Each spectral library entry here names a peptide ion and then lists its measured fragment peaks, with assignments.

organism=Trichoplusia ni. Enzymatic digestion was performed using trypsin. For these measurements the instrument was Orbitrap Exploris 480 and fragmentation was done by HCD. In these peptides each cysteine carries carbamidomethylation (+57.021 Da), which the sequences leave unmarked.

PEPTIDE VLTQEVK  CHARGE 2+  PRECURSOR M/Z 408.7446
128.108 ; intensité 2 | 129.103 ; intensité 42 (y1-H2O) | 130.087 ; intensité 8 (y1-NH3)
136.077 ; intensité 12 | 140.072 ; intensité 2 | 147.114 ; intensité 18 (y1)
168.067 ; intensité 2 | 173.130 ; intensité 3 | 175.120 ; intensité 2
183.114 ; intensité 1 | 185.093 ; intensité 2 | 185.166 ; intensité 84 (a2)
187.146 ; intensité 2 (int. LT-CO) | 195.078 ; intensité 2 | 201.125 ; intensité 2
203.104 ; intensité 8 | 209.093 ; intensité 1 | 212.104 ; intensité 2 (int. TQ-H2O)
213.088 ; intensité 2 | 213.161 ; intensité 19 (b2) | 215.140 ; intensité 2 (int. LT)
226.120 ; intensité 3 | 228.172 ; intensité 1 (y2-H2O) | 230.115 ; intensité 21 (int. TQ)
231.099 ; intensité 5 | 240.099 ; intensité 2 (int. QE-H2O) | 246.183 ; intensité 21 (y2)
247.109 ; intensité 2 | 258.110 ; intensité 5 (int. QE) | 265.120 ; intensité 2
275.209 ; intensité 2 | 292.168 ; intensité 3 | 325.188 ; intensité 3 (int. LTQ-H2O)
341.147 ; intensité 2 (int. TQE-H2O) | 342.130 ; intensité 3 | 343.199 ; intensité 2 (int. LTQ)
350.208 ; intensité 6 (y6-H2O^2) | 357.178 ; intensité 2 (int. QEV) | 357.216 ; intensité 11 (y3-H2O)
359.158 ; intensité 31 (int. TQE) | 369.143 ; intensité 2 | 375.226 ; intensité 11 (y3)
389.253 ; intensité 2 | 399.742 ; intensité 3 (precursor-H2O^2) | 430.232 ; intensité 3
440.216 ; intensité 2 | 441.200 ; intensité 1 | 454.232 ; intensité 2
458.228 ; intensité 8 (int. TQEV) | 472.243 ; intensité 8 (int. LTQE) | 485.274 ; intensité 3 (y4-H2O)
486.257 ; intensité 6 (y4-NH3) | 503.285 ; intensité 11 (y4) | 543.317 ; intensité 2 (a5)
553.302 ; intensité 4 (b5-H2O) | 560.305 ; intensité 2 | 571.313 ; intensité 2 (b5)
586.323 ; intensité 2 (y5-H2O) | 604.334 ; intensité 100 (y5) | 614.318 ; intensité 8
618.323 ; intensité 2 | 699.408 ; intensité 13 (y6-H2O) | 717.419 ; intensité 40 (y6)
733.355 ; intensité 3
Estimated confidence: 99%

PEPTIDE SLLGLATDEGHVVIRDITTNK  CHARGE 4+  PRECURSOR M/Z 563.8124
120.082 ; intensité 7 | 129.104 ; intensité 9 (y1-H2O) | 130.088 ; intensité 4 (y1-NH3)
136.077 ; intensité 5 | 143.119 ; intensité 46 (int. LG-CO) | 145.098 ; intensité 3
147.114 ; intensité 6 (y1) | 171.114 ; intensité 26 (int. LG) | 173.130 ; intensité 100 (a2)
175.121 ; intensité 3 | 197.130 ; intensité 5 | 201.125 ; intensité 31 (b2)
219.150 ; intensité 3 | 229.120 ; intensité 3 (int. DI) | 242.151 ; intensité 7 (int. GLA)
261.158 ; intensité 7 (y2) | 284.200 ; intensité 10 (int. LLG) | 288.122 ; intensité 3 (int. ATD)
318.183 ; intensité 3 | 357.928 ; intensité 3 | 362.176 ; intensité 3
362.207 ; intensité 5 (y3) | 365.687 ; intensité 3 | 388.468 ; intensité 3
463.253 ; intensité 5 (y4) | 494.613 ; intensité 7 (y13^3) | 518.260 ; intensité 5
530.316 ; intensité 3 (y9^2) | 533.291 ; intensité 4 | 540.208 ; intensité 3
560.963 ; intensité 3 | 566.635 ; intensité 9 (y15^3) | 584.315 ; intensité 3
584.979 ; intensité 4 | 590.317 ; intensité 11 (y16^3) | 617.331 ; intensité 8
618.326 ; intensité 4 | 647.351 ; intensité 4 | 648.383 ; intensité 5 (y11^2)
676.891 ; intensité 7 (y12^2) | 677.393 ; intensité 11 (y12^2 M+1) | 717.401 ; intensité 3
741.412 ; intensité 7 (y13^2) | 741.916 ; intensité 8 (y13^2 M+1) | 754.901 ; intensité 3
798.925 ; intensité 21 (y14^2) | 840.444 ; intensité 3 (y15-H2O^2) | 840.941 ; intensité 6 (y15-NH3^2)
849.452 ; intensité 28 (y15^2) | 875.971 ; intensité 4 (y16-H2O^2) | 876.459 ; intensité 12 (y16-NH3^2)
884.970 ; intensité 29 (y16^2) | 897.496 ; intensité 4 | 914.501 ; intensité 5
915.507 ; intensité 5 | 961.024 ; intensité 4 (y18-H2O^2) | 970.027 ; intensité 7 (y18^2)
1059.631 ; intensité 9 (y9) | 1120.620 ; intensité 3 | 1141.682 ; intensité 4 (y10-NH3)
1158.699 ; intensité 5 (y10) | 1159.687 ; intensité 3 | 1482.092 ; intensité 3
1738.909 ; intensité 3
Estimated confidence: 99%

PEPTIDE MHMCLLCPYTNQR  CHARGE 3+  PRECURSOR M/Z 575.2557
122.331 ; intensité 12 | 133.044 ; intensité 47 (immonium C(cam)) | 145.756 ; intensité 12
146.720 ; intensité 12 | 176.089 ; intensité 12 | 233.129 ; intensité 14
269.108 ; intensité 15 (b2) | 323.141 ; intensité 12 | 389.699 ; intensité 13 (y6^2)
400.151 ; intensité 15 (b3) | 518.273 ; intensité 35 (y4) | 560.183 ; intensité 36 (b4)
644.858 ; intensité 13 | 673.266 ; intensité 30 (b5) | 681.333 ; intensité 19 (y5)
778.390 ; intensité 100 (y6) | 786.351 ; intensité 24 (b6) | 1125.074 ; intensité 15
1582.464 ; intensité 15
Estimated confidence: 99%